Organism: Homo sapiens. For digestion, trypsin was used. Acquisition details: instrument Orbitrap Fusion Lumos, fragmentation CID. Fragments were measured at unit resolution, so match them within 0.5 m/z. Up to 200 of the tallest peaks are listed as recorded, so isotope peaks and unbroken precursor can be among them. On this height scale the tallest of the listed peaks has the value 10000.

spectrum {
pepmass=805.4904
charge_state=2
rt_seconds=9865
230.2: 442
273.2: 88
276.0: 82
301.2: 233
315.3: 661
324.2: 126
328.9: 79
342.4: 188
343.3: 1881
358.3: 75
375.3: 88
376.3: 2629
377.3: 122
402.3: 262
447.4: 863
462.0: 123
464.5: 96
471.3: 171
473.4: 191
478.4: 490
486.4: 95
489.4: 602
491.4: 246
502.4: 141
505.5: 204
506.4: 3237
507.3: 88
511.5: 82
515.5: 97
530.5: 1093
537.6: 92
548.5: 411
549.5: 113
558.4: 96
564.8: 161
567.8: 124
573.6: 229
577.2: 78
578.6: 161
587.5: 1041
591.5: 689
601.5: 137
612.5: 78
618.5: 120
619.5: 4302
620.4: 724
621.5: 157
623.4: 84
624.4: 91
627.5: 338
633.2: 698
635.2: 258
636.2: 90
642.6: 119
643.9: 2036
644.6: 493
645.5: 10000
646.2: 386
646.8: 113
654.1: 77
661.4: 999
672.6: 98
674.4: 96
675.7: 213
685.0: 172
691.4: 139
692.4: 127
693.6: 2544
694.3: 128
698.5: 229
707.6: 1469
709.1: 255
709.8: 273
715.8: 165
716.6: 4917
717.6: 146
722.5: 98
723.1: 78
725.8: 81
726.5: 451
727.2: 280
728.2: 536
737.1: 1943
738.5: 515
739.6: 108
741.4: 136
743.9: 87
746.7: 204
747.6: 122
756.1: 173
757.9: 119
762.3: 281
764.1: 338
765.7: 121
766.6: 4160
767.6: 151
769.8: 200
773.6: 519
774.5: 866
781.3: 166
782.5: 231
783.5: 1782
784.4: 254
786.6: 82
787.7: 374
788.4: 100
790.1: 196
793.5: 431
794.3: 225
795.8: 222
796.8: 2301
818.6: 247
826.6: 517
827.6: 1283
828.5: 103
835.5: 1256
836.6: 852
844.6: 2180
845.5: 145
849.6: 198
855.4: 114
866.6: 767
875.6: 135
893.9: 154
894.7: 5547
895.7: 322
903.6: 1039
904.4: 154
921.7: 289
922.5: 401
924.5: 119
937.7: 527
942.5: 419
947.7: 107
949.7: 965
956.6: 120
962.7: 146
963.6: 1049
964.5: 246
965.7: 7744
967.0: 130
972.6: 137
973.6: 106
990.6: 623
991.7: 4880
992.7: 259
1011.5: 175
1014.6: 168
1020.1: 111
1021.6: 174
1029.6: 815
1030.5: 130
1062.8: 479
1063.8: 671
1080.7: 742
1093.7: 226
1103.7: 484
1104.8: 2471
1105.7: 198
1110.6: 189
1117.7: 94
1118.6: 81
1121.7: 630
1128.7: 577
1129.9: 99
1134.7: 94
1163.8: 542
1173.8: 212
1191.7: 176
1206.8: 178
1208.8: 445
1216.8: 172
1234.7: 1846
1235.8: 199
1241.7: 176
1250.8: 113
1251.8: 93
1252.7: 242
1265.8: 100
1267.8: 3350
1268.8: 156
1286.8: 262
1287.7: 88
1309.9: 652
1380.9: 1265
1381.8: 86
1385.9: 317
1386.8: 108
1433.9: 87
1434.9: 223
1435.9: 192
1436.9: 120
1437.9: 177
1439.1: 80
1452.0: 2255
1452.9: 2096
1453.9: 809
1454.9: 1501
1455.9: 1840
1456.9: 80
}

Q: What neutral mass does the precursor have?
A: It comes to 1608.966 Da, via (m/z − 1.00728) × 2.

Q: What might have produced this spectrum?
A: (+229.16)-LYLFQAPTAK(+229.16)
Estimated probability: 0.99

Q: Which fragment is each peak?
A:
y1: 376.3
y2: 447.4
y3: 548.5
y4: 645.5
y5: 716.6
y6: 844.6
y7: 991.7
y8: 1104.8
y9: 1267.8
b1: 343.3
b2: 506.4
b3: 619.5
b4: 766.6
b5: 894.7
b6: 965.7
b7: 1062.8
b8: 1163.8
b9: 1234.7
y3-18: 530.5
y4-18: 627.5
y5-18: 698.5
y6-18: 826.6
y6-17: 827.6
a1: 315.3
a2: 478.4
a3: 591.5
a4: 738.5
a5: 866.6
a6: 937.7
precursor-18^2: 796.8
y1 iso1: 377.3
b2 iso1: 507.3
y3 iso1: 549.5
b3 iso1: 620.4
y5 iso1: 717.6
b4 iso1: 767.6
y6-17 iso1: 828.5
y6 iso1: 845.5
b5 iso1: 895.7
y7 iso1: 992.7
y8 iso1: 1105.7
b9 iso1: 1235.8
y9 iso1: 1268.8

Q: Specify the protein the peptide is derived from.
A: PH and SEC7 domain-containing protein 4 (PSD4, Q8NDX1), residues 869 to 878.